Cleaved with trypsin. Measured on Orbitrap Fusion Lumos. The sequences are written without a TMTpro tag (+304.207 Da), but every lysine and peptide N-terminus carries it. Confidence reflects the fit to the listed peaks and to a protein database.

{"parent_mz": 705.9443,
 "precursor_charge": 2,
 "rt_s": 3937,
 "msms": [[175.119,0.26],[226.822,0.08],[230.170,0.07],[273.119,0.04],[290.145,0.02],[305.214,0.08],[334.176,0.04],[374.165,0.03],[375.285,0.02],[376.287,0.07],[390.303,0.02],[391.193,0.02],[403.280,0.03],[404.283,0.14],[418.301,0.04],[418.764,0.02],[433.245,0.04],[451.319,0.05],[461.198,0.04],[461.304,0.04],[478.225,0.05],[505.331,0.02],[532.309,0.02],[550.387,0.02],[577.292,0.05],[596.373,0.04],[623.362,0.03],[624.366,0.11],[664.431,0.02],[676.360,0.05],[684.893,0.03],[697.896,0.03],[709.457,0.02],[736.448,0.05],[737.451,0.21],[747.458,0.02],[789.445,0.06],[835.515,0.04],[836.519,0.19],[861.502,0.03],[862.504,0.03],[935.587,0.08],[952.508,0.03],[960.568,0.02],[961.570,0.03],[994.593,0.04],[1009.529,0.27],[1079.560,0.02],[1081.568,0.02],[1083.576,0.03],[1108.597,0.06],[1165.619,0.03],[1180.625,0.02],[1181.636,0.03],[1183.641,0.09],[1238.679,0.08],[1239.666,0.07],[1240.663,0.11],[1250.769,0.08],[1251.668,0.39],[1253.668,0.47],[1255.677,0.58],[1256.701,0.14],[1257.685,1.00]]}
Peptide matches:
* LSLENVK 0.90
Mods: only the fixed ones; Molecular formula: C51[13C]14H113N11[15N]4O18; Error: +0.1 ppm; Order not shown by the fragments: L3-E4
Fragment matches: {"451.319": "y1", "550.387": "y2", "664.431": "y3", "418.301": "b1", "505.331": "b2", "747.458": "b4", "861.502": "b5", "960.568": "b6", "390.303": "a1", "305.214": "cleaved tag"}
Apparently also in the isolation window: VGYLVVSTDR (2+), giving y1 175.119, y2 290.145, y3 391.193, b2 461.304, y4 478.225, y5 577.292, b3 624.366, y6 676.360, b4 737.451, y7 789.445, b5 836.519, b6 935.587, y8 952.508, y9 1009.529